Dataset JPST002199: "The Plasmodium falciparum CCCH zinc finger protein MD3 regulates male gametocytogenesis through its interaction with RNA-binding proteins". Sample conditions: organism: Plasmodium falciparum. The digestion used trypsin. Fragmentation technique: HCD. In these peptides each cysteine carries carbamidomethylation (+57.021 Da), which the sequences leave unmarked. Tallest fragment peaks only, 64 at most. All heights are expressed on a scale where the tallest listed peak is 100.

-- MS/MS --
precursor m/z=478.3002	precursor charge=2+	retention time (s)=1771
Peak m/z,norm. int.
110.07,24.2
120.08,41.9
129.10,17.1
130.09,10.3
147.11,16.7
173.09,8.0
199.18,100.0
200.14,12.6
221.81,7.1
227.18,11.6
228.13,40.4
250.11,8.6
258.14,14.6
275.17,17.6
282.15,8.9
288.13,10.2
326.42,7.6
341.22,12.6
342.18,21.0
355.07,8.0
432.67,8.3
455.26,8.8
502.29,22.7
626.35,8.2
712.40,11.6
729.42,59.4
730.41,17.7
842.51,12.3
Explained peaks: y1-H2O 129.10, y1-NH3 130.09, y1 147.11, a2 199.18, int(IN-CO) 200.14, b2 227.18, int(IN) 228.13, y2-NH3 258.14, y2 275.17, b3 341.22, int(NLN) 342.18, int(INLN) 455.26, y4 502.29, y6-NH3 712.40, y6 729.42, y7 842.51
Best candidate: LINLNIQK - near certain
PTMs: none | Molecular formula: C43H78N12O12 | Error: -0.4 ppm | Matched intensity: 71% | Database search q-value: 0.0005